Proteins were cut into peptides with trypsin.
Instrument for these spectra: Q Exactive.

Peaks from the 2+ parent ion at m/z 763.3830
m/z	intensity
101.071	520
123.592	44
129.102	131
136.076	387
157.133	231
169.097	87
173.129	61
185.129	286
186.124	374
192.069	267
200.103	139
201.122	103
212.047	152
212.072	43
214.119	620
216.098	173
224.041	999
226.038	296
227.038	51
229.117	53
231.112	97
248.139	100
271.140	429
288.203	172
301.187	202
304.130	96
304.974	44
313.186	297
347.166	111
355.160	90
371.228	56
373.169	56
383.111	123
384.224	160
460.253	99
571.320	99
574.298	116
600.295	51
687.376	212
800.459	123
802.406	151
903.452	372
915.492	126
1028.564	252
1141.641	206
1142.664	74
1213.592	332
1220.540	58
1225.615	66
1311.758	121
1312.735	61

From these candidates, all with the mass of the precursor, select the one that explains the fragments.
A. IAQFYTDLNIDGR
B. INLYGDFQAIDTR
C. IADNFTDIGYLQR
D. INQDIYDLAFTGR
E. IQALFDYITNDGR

A; IAQFYTDLNIDGR.

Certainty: confident
Peaks accounted for: [(347.166, "y3"), (574.298, "y5"), (687.376, "y6"), (802.406, "y7"), (903.452, "y8"), (1213.592, "y10"), (185.129, "b2"), (313.186, "b3"), (460.253, "b4"), (157.133, "a2"), (101.071, "imm Q"), (136.076, "imm Y")]